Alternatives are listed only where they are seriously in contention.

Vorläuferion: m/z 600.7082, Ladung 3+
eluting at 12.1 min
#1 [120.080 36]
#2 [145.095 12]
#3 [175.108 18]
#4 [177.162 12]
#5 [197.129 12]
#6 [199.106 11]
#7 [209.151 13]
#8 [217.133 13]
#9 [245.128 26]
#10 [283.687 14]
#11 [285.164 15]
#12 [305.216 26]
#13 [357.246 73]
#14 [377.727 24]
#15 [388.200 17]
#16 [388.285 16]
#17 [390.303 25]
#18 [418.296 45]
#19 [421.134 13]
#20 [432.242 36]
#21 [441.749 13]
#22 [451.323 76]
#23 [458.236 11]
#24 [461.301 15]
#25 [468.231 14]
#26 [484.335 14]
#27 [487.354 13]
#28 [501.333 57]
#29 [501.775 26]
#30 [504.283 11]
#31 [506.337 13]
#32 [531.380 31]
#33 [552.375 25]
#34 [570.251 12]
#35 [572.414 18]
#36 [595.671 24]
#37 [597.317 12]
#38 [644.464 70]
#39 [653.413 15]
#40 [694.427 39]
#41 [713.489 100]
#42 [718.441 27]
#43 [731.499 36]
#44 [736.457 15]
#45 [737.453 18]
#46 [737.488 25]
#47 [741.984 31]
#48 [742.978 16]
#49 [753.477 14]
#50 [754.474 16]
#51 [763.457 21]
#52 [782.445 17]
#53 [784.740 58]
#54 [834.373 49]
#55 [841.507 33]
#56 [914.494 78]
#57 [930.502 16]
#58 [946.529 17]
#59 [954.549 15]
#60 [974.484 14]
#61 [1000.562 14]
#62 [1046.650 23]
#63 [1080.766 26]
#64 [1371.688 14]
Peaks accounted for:
y1+ +K[TMTpro] 451.323
y2+ +T 552.375
y3+ +T 653.413
y4+ +T 754.474
b1+ +[TMTpro]-I 418.296
b2+ +I 531.380
b3+ +L 644.464
b4+ +S 731.499
b7+ +PFA 1046.650
y4-H2O+ 736.457
y6-H2O+ 954.549
b4-H2O+ 713.489
a1+ 390.303
imm. F 120.080
intact tag 305.216
Possible peptides: {"[TMTpro]-IILSPFATTTK[TMTpro]": "99%"}
Modified residues: a TMTpro tag on the N-terminus and a TMTpro tag on K11
Calculated monoisotopic mass: 1799.1054 Da
Precursor error: -1.4 ppm
Share of listed intensity explained: 33%
Backbone bonds with an ion: 8 of 10
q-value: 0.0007
Protein: SH3 domain-binding protein 4 (SH3BP4, Q9P0V3)
Position in protein: 634-644
Protein's organism: Homo sapiens
Neutral mass: 1799.103 Da
Residues the ladder does not order: P5-A7

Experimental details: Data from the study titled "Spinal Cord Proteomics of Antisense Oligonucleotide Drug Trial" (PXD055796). Source organism: Homo sapiens. Recorded for this sample: run type: fraction series; material: spinal cord tissue; extract: high-pH reversed-phase peptide fraction; fraction: 54. Proteins were subjected to digestion with trypsin. Peptides were fragmented with HCD and the spectra were recorded on Orbitrap Astral.